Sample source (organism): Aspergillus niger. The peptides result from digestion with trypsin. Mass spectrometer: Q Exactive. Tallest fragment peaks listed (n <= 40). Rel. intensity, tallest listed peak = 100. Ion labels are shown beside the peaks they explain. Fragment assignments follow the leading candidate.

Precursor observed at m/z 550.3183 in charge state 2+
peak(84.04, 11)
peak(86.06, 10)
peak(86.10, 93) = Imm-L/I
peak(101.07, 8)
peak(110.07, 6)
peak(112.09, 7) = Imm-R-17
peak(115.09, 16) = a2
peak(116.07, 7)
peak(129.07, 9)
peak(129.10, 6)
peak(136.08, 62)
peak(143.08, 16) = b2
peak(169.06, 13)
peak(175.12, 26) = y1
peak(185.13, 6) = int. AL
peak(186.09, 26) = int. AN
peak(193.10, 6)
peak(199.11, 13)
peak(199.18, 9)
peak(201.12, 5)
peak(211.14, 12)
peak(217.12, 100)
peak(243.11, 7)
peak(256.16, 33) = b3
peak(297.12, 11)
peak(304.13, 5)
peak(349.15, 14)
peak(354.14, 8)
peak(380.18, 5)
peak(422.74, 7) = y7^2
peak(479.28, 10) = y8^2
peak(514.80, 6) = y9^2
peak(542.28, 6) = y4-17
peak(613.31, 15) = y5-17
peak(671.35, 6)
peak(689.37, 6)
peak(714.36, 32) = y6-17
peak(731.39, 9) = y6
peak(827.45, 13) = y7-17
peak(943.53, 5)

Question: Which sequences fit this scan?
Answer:
1. AALLTANNRR: 99%

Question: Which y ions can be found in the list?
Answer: y1, y6, y7, y8 and y9.

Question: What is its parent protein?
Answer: Glucoamylase (GLAA, P69328), residues 444 to 453 (other genes whose proteins hold it: 6).

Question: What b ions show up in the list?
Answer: b2 and b3.